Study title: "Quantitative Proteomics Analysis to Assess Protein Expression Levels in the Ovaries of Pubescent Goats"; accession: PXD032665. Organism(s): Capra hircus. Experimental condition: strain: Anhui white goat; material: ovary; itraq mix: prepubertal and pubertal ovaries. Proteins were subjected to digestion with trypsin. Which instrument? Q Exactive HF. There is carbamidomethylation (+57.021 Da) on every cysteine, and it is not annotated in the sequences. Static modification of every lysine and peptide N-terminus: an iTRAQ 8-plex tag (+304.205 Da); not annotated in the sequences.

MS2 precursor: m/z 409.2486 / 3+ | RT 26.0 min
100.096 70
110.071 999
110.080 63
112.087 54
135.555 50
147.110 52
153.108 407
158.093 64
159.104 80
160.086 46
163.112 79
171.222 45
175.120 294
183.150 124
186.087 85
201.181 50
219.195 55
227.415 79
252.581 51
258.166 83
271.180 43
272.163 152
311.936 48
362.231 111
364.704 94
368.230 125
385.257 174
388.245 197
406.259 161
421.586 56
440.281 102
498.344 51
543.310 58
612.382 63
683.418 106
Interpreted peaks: 175.120: y1+ +R, 385.257: y3+ +PI, 498.344: y4+ +I, 612.382: y5+ +N, 683.418: y6+ +A, 406.259: b1+ +T, 543.310: b2+ +H, 272.163: b2++, 364.704: b4++ +AN, 158.093: y1-NH3+, 271.180: y2-NH3+, 368.230: y3-NH3+, 186.087: internal-AN, 110.071: immonium H, 112.087: immonium R-NH3
Call: THANIPIR (firm)
Elemental formula: C47[13C]7H92N17[15N]O14
Matched intensity: 58%
Precursor neutral mass: 1224.724 Da
Stretches of unproven order: P6-I7